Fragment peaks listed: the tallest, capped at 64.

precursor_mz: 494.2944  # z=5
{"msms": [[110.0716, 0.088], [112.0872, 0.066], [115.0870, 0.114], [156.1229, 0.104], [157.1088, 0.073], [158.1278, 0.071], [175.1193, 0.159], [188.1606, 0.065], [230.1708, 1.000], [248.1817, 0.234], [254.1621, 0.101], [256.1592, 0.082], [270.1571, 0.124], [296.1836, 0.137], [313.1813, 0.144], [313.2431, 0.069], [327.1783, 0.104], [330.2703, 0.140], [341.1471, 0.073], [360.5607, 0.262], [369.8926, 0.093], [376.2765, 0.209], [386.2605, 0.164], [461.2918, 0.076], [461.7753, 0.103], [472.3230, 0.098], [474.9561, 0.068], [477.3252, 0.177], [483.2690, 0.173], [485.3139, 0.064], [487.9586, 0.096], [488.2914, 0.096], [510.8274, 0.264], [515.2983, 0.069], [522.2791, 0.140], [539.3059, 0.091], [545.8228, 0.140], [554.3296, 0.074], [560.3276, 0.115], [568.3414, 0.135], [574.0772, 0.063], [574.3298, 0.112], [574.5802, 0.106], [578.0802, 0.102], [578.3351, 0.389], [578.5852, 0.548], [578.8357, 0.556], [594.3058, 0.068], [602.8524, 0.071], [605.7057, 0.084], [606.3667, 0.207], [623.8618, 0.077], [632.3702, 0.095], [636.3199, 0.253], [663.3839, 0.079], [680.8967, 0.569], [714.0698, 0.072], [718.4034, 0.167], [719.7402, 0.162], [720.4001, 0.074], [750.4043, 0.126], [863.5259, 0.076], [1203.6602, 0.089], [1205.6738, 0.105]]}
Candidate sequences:
- RRPENPK(+229.16)PQDGK(+229.16)ETK(+229.16): 99%
Calculated monoisotopic mass: 2466.4275 Da
Mass error: +3.3 ppm
Bonds covered: 11 of 14
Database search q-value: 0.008
From protein: Y-box-binding protein 1 (Ybx1, P62960)
Protein positions: 288-302
Organism: Mus musculus
Measured neutral mass: 2466.436 Da
Annotation:
ion	m/z
immonium R-17	112.09
b2(2+)	157.11
cleaved tag	230.17
b4(2+)	270.16
b2-17	296.18
b5(2+)	327.18
int PEN	341.15
b7(3+)	369.89
y1	376.28
y2	477.33
b10(3+)	483.27
y5(2+)	510.83
b4-17	522.28
b4	539.31
b7-17(2+)	545.82
b7(2+)	554.33
y6(2+)	568.34
y10(3+)	605.71
y3	606.37
y7-17(2+)	623.86
y7(2+)	632.37
b5-17	636.32
y8(2+)	680.90
b6	750.40

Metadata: Sample from Mus musculus. Experimental condition: strain: C3H/10T1/2; material: cell lysate; extract: 4xS1m aptamer RNA pulldown, RNase A eluate. Enzymatic digestion was performed using trypsin. Fragmentation was carried out by HCD, with LTQ Orbitrap Elite as the instrument.